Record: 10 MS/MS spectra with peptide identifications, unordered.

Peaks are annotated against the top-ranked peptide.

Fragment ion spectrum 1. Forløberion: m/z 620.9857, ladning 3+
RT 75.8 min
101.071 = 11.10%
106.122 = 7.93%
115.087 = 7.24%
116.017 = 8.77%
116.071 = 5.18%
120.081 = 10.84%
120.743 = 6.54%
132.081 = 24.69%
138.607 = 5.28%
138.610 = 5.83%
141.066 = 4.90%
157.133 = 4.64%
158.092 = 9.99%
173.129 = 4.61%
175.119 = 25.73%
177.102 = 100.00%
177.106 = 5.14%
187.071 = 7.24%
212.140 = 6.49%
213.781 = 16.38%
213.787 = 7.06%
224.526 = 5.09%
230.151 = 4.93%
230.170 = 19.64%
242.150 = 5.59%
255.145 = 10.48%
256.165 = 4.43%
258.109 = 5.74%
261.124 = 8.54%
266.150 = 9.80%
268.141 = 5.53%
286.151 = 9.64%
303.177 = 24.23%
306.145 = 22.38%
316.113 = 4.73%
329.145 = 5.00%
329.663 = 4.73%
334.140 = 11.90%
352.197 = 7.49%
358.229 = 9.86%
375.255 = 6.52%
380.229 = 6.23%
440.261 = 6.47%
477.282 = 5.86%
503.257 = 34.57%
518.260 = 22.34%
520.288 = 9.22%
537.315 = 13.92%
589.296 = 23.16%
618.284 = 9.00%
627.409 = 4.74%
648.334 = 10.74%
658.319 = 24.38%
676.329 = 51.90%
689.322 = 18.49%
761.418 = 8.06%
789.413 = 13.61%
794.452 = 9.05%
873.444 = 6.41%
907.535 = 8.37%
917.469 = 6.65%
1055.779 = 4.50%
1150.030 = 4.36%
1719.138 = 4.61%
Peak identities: 175.119 y1, 303.177 y2, 503.257 y4, 618.284 y5, 689.322 y6, 873.444 y8, 358.229 b1, 518.260 b2, 589.296 b3, 676.329 b4, 789.413 b5, 917.469 b6, 158.092 y1-NH3, 286.151 y2-NH3, 658.319 b4-H2O, 648.334 a4, 761.418 a5, 256.165 internal AAI, 258.109 internal ADA, 316.113 internal DAE, 329.145 internal AEQ, 101.071 immonium Q, 230.170 cleaved tag
Proposed peptides:
- (tmt)-QC(cam)ASLQAAIADAEQR: 0.99
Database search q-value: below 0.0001

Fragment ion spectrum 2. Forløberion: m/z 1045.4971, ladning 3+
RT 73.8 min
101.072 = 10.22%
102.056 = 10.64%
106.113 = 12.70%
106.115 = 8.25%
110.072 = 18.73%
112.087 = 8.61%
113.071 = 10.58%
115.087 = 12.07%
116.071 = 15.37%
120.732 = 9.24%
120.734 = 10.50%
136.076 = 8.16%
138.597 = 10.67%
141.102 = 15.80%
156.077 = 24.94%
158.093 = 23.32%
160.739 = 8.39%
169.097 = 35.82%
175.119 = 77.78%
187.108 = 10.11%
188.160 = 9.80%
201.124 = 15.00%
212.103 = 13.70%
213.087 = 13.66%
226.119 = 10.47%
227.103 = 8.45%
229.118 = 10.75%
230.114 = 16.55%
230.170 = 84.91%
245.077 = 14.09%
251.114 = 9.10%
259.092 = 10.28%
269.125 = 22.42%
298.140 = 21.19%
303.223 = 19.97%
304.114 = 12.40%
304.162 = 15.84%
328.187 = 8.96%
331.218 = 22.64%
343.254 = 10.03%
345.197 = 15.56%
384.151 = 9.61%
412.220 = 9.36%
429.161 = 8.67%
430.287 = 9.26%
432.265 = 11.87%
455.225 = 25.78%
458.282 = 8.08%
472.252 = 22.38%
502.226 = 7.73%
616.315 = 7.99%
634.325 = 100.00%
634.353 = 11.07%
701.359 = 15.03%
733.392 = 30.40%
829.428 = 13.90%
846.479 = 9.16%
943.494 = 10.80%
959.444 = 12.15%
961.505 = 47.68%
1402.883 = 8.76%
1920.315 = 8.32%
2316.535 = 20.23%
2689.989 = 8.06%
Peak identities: 175.119 y1, 304.162 y2, 472.252 y4, 701.359 y7, 959.444 y9, 331.218 b1, 432.265 b2, 634.325 b4, 733.392 b5, 846.479 b6, 961.505 b7, 158.093 y1-NH3, 455.225 y4-NH3, 616.315 b4-H2O, 943.494 b7-H2O, 303.223 a1, 141.102 internal AP-CO, 169.097 internal AP, 201.124 internal LD-CO, 212.103 internal QT-H2O, 229.118 internal LD, 230.114 internal QT, 245.077 internal DE, 259.092 internal EE, 298.140 internal PAE, 304.114 internal TSD, 328.187 internal DVL, 101.072 immonium Q, 102.056 immonium E, 112.087 immonium R-NH3, 230.170 cleaved tag
Proposed peptides:
- (tmt)-TTSDVLDIQTEEVDERDEEASAPAER: 0.90
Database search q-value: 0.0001
Species: Drosophila melanogaster

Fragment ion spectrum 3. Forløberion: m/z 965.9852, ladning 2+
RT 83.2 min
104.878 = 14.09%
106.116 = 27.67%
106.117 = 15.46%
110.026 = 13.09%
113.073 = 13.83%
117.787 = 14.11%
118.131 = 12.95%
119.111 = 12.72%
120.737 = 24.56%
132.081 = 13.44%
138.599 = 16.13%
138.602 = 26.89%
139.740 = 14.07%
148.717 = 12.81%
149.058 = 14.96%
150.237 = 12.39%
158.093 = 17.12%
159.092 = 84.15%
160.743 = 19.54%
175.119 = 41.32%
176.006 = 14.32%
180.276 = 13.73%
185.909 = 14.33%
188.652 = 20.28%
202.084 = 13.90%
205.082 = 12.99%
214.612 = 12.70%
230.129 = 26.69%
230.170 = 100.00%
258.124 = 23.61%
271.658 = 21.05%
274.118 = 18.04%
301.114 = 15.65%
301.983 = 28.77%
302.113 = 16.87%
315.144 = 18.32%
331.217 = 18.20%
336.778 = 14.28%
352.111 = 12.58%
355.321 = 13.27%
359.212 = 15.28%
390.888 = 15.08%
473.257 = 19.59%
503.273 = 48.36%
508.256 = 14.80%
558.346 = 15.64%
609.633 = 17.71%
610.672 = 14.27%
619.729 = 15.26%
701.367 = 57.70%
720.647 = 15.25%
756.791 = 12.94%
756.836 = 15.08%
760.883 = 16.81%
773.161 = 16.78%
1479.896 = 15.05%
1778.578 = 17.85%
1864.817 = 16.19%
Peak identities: 175.119 y1, 503.273 y4, 359.212 b1, 473.257 b2, 701.367 b4, 158.093 y1-NH3, 331.217 a1, 558.346 a3, 301.114 internal AND, 159.092 immonium W, 230.170 cleaved tag
Proposed peptides:
- (tmt)-ENLDWQLANDAWAR: 0.90
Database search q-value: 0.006

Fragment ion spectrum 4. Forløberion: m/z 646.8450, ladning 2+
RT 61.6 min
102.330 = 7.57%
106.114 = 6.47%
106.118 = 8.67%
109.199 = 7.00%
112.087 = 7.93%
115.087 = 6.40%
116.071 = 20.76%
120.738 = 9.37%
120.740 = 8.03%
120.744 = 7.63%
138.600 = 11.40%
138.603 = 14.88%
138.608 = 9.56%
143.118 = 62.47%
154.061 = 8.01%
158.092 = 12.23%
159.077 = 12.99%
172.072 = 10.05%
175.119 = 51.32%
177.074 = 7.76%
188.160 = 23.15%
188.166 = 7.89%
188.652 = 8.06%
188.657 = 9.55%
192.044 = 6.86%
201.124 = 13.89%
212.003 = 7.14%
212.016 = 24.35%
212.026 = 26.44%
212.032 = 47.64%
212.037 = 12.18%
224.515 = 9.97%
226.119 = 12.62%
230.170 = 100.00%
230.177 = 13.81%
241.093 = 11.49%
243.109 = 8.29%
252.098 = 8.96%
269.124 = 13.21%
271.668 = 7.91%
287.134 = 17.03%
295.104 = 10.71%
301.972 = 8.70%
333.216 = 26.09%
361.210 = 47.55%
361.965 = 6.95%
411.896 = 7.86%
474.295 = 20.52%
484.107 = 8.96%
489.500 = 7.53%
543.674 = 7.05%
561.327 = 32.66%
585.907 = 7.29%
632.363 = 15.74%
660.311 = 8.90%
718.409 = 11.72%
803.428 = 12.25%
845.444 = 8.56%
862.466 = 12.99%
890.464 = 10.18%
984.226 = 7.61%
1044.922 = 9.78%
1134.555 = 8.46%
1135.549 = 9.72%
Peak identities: 175.119 y1, 361.210 b1, 474.295 b2, 561.327 b3, 632.363 b4, 803.428 b6, 890.464 b7, 158.092 y1-NH3, 287.134 y2-NH3, 333.216 a1, 862.466 a7, 243.109 internal ANG, 112.087 immonium R-NH3, 230.170 cleaved tag
Proposed peptides:
- (tmt)-MISANGSVER: 0.99
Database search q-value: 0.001
Species: Drosophila melanogaster

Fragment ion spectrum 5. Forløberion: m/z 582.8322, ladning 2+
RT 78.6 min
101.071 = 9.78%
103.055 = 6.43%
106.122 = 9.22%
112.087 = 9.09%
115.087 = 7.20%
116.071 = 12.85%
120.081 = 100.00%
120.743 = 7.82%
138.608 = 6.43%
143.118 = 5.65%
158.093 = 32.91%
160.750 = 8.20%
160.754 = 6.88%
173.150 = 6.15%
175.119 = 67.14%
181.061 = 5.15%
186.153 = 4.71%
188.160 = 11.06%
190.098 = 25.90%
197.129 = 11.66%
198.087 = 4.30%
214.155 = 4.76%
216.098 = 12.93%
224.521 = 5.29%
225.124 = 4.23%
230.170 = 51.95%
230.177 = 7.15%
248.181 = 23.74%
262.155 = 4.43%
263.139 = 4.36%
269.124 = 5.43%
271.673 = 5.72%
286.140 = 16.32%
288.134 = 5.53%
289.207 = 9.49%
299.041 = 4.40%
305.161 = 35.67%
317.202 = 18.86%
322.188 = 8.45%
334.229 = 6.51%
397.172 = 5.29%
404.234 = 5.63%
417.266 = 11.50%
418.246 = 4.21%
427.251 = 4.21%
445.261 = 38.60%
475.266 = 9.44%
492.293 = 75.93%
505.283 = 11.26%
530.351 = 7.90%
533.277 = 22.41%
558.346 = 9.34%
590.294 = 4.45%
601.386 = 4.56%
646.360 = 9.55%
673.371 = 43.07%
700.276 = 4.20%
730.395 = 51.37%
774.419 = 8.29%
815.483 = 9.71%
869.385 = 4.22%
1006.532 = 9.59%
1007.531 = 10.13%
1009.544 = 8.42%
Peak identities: 175.119 y1, 322.188 y2, 492.293 y4, 317.202 b1, 445.261 b2, 558.346 b3, 673.371 b4, 730.395 b5, 158.093 y1-NH3, 305.161 y2-NH3, 418.246 y3-NH3, 475.266 y4-NH3, 590.294 y5-NH3, 427.251 b2-H2O, 289.207 a1, 417.266 a2, 530.351 a3, 286.140 internal LDG, 101.071 immonium Q, 112.087 immonium R-NH3, 120.081 immonium F, 230.170 cleaved tag
Proposed peptides:
- (tmt)-SQLDGLFR: 0.99
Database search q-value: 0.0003

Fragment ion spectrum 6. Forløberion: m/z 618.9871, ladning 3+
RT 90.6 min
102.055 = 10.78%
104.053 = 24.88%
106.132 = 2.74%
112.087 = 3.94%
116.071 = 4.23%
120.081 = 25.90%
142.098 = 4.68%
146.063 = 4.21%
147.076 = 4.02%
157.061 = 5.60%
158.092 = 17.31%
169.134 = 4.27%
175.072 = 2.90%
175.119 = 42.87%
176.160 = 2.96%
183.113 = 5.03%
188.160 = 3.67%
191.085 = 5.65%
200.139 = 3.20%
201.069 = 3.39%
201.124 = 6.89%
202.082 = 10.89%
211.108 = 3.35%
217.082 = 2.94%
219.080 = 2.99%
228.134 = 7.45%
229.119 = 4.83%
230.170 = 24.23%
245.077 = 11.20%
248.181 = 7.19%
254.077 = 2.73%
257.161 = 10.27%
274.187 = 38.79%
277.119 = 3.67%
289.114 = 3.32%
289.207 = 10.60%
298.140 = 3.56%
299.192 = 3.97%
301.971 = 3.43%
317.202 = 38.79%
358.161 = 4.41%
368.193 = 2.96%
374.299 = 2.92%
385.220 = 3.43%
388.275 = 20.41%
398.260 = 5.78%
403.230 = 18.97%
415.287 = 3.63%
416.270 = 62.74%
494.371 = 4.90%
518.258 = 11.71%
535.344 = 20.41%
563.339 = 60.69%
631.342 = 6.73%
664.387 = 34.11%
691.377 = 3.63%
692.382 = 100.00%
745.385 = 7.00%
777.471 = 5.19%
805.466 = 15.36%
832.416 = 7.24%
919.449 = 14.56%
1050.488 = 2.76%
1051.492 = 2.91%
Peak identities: 175.119 y1, 274.187 y2, 403.230 y3, 518.258 y4, 631.342 y5, 745.385 y6, 832.416 y7, 919.449 y8, 1050.488 y9, 317.202 b1, 416.270 b2, 563.339 b3, 692.382 b4, 805.466 b5, 158.092 y1-NH3, 257.161 y2-NH3, 385.220 y3-H2O, 398.260 b2-H2O, 289.207 a1, 388.275 a2, 535.344 a3, 664.387 a4, 777.471 a5, 147.076 internal SS-CO, 157.061 internal SS-H2O, 175.072 internal SS, 191.085 internal MS-CO, 200.139 internal NL-CO, 201.069 internal MS-H2O, 201.124 internal LD-CO, 202.082 internal SN, 217.082 internal DE-CO, 219.080 internal MS, 228.134 internal NL, 229.119 internal LD, 245.077 internal DE, 277.119 internal FE, 289.114 internal SSN, 358.161 internal LDE, 102.055 immonium E, 104.053 immonium M, 112.087 immonium R-NH3, 120.081 immonium F, 230.170 cleaved tag, 1051.492 y9 13C
Proposed peptides:
- (tmt)-SVFEIMSSNLDEVR: 0.99
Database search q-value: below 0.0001
Species: Drosophila melanogaster

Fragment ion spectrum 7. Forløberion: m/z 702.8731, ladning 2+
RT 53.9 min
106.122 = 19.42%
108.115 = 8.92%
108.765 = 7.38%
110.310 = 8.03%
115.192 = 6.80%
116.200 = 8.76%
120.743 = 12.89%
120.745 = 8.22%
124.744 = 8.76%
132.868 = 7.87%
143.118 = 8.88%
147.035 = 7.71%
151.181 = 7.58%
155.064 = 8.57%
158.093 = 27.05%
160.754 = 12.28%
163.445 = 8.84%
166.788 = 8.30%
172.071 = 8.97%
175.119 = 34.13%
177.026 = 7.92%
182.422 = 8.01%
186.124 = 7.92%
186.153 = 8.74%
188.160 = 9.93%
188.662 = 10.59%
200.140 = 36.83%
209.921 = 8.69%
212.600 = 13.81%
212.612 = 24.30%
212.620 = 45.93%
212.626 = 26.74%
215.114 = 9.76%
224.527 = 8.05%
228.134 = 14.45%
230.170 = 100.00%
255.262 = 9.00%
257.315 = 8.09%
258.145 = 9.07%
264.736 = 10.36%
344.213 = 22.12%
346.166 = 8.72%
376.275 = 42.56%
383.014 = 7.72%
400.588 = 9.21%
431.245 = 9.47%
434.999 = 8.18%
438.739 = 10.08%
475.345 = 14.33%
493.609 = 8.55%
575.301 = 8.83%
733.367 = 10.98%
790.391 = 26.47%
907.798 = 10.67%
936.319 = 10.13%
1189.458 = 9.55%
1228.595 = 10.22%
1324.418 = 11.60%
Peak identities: 175.119 y1, 344.213 b1, 431.245 b2, 575.301 b4, 733.367 b6, 790.391 b7, 158.093 y1-NH3, 215.114 y2-NH3, 230.170 cleaved tag
Proposed peptides:
- (tmt)-NSGSASGIGNVGR: 0.99
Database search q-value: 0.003
Species: Drosophila melanogaster

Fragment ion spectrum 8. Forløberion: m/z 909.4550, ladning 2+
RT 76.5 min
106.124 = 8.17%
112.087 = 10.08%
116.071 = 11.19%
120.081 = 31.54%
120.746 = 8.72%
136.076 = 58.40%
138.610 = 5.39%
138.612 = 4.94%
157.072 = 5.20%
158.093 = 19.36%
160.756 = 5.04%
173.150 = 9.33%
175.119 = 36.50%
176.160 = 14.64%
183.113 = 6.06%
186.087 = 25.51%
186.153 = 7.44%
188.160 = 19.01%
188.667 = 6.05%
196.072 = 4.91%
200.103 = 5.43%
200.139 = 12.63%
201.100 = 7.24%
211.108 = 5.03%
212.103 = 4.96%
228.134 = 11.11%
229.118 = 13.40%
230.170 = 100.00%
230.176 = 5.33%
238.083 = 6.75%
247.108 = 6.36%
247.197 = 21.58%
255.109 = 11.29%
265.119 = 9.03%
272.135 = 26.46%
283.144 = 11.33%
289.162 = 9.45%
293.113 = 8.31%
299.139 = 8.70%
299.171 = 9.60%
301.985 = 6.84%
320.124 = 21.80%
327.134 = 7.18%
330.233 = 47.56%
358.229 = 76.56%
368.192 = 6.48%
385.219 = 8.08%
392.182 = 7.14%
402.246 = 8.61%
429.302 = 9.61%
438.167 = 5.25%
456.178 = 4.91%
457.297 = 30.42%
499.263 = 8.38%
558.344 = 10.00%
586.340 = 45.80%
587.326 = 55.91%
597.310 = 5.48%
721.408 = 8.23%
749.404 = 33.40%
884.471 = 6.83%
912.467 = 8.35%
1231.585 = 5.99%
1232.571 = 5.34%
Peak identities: 175.119 y1, 289.162 y2, 402.246 y3, 587.326 y5, 1232.571 y10, 358.229 b1, 457.297 b2, 586.340 b3, 749.404 b4, 912.467 b5, 1231.585 b8, 158.093 y1-NH3, 272.135 y2-NH3, 385.219 y3-NH3, 499.263 y4-NH3, 330.233 a1, 429.302 a2, 558.344 a3, 721.408 a4, 884.471 a5, 186.087 internal AN, 200.139 internal NL-CO, 211.108 internal VE-H2O, 228.134 internal NL, 229.118 internal VE, 265.119 internal EY-CO, 293.113 internal EY, 299.139 internal YY-CO, 299.171 internal ANL, 320.124 internal FGD, 327.134 internal YY, 392.182 internal VEY, 438.167 internal EYY-H2O, 456.178 internal EYY, 112.087 immonium R-NH3, 120.081 immonium F, 136.076 immonium Y, 230.170 cleaved tag
Proposed peptides:
- (tmt)-QVEYYFGDANLNR: 0.99
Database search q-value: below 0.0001
Species: Drosophila melanogaster

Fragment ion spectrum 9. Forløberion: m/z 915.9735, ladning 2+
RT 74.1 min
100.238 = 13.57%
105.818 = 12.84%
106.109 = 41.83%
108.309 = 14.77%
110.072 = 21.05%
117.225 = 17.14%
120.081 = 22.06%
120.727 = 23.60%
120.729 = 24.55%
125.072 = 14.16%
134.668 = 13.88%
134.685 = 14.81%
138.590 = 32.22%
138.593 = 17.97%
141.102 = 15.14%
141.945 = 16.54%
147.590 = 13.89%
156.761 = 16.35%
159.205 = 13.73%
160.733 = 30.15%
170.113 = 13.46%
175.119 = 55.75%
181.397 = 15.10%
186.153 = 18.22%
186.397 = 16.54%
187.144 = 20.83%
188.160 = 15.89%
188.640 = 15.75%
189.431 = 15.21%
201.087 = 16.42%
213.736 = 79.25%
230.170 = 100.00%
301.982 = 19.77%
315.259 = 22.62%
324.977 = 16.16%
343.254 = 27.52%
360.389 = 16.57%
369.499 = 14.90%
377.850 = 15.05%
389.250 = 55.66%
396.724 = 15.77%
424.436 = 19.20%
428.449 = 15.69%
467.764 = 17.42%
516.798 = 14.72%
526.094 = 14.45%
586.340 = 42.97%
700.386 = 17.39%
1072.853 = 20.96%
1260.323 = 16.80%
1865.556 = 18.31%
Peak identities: 175.119 y1, 389.250 y3, 343.254 b1, 586.340 b4, 700.386 b5, 315.259 a1, 230.170 cleaved tag
Proposed peptides:
- (tmt)-LGADNEAQEAVDTLR: 0.90
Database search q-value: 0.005
Species: Drosophila melanogaster

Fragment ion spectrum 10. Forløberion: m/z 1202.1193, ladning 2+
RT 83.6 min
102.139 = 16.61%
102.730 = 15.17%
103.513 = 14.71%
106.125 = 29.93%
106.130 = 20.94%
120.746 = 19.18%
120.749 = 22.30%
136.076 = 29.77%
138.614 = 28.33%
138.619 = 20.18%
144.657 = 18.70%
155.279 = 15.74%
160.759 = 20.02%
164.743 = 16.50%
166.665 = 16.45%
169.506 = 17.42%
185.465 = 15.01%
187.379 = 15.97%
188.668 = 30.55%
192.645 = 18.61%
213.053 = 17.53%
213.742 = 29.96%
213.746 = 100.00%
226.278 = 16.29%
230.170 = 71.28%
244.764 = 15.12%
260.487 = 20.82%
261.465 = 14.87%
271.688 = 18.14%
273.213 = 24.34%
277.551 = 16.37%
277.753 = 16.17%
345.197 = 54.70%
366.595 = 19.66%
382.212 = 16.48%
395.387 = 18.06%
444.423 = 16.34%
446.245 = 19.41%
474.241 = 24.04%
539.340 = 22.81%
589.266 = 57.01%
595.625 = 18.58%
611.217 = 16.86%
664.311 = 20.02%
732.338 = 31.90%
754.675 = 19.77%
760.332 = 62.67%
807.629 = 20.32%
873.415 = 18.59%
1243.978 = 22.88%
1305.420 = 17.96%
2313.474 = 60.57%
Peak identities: 539.340 y2, 345.197 b1, 474.241 b2, 589.266 b3, 760.332 b5, 873.415 b6, 446.245 a2, 732.338 a5, 136.076 immonium Y, 230.170 cleaved tag
Proposed peptides:
- (tmt)-DEDGNLLETEYGLSVYK(tmt): 0.90
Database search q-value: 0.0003
Species: Drosophila melanogaster

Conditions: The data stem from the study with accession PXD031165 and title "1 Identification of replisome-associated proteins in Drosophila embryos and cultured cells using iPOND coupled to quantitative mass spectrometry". The sample is from Drosophila melanogaster. Sample details: material: whole embryos; time: 3-5 h after egg laying (post-MZT); extract: iPOND streptavidin pull-down of EdU-labelled nascent chromatin; multiplexed conditions: EdU pulse and thymidine chase replicates. Digested with trypsin. Fragmentation type: HCD.